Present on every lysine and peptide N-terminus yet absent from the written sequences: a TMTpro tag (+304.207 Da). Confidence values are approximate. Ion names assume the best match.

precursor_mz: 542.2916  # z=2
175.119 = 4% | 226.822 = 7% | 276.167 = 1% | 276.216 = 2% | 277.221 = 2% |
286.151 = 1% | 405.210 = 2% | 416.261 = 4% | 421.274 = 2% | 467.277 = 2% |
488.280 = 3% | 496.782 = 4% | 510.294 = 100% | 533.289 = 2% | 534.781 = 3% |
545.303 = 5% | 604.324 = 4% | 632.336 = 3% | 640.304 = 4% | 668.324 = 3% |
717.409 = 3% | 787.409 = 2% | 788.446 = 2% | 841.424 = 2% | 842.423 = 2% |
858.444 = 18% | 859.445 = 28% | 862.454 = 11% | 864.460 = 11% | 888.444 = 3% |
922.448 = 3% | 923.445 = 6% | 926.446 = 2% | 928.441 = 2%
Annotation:
175.119: y1
416.261: y4
545.303: y5
632.336: y6
668.324: b3
286.151: y3-17
604.324: b3-64
717.409: b4-64
788.446: b5-64
510.294: precursor-64^2
533.289: precursor-18^2
Call: M(ox)SEIAGR
Probability correct: 90%
Molecular formula: C38[13C]7H79N11[15N]2O15S | Monoisotopic mass: 1082.5715 Da | Precursor error: -2.6 ppm | Share of listed intensity explained: 52% | Protein match: Phosphate-specific transport system accessory protein PhoU (phoU, Q6MP49) | Order not fixed by the main ion series: I4-G6

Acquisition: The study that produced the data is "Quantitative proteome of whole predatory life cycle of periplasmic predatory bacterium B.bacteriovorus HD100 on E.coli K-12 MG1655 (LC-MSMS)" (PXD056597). Sample source (organism): Bdellovibrio bacteriovorus HD100. Sample details: strain: HD100 and K-12 MG1655; material: cell pellet; genotype: wild type; medium: Ca/HEPES buffer. Digestion was done with trypsin. The instrument was Orbitrap Fusion Lumos.